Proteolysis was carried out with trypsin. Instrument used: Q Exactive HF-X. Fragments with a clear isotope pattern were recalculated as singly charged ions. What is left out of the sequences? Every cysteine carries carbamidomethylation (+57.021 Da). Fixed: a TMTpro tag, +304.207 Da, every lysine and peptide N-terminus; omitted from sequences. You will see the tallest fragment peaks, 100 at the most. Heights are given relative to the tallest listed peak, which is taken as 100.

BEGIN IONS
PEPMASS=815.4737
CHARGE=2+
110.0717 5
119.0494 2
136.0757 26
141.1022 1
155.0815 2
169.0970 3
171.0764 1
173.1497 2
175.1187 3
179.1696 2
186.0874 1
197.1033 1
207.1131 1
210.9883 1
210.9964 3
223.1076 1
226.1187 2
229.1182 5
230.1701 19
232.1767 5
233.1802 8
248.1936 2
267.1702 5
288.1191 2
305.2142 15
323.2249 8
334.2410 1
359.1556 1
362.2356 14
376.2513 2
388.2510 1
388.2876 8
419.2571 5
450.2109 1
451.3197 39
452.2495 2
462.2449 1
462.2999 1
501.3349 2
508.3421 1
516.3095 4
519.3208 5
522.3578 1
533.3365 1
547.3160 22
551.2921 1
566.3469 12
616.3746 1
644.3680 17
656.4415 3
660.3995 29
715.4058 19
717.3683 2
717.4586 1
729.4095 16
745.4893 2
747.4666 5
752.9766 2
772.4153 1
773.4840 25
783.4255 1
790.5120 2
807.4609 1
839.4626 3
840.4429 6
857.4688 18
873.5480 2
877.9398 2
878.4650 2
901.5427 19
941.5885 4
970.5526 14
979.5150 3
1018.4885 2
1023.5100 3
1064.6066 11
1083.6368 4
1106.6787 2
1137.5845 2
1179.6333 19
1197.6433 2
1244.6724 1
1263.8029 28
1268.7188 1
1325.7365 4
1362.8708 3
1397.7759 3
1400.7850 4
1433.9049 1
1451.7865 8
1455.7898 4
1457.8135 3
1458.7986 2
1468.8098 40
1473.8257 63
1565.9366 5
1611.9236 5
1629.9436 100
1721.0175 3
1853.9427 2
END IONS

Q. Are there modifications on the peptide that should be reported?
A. No modifications to list.

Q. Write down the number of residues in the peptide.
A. 9 residues in total.

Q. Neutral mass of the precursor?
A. M = (m/z − 1.00728) × 2 = 1628.933 Da.

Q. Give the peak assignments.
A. prec at 1629.9436, y1 at 451.3197, b4 at 660.3995, immonium Y at 136.0757, b5 at 773.4840, b3 at 547.3160, b6 at 901.5427, b8 at 1179.6333, y4 at 857.4688, y3 at 729.4095, whole tag at 305.2142, y5 at 970.5526, b1 at 362.2356, y2 at 566.3469, b7 at 1064.6066, y4-NH3 at 840.4429, b2 at 419.2571, a3 at 519.3208, y6 at 1083.6368, y4-H2O at 839.4626, a5 at 745.4893, a6 at 873.5480, y8 at 1268.7188, a1 at 334.2410

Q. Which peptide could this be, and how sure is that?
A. GGQIIQYDK [confident, 99%]

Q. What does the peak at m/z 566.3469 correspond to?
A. The signal at m/z 566.3469 is annotated y2: the last 2 residues (DK), charge 1+.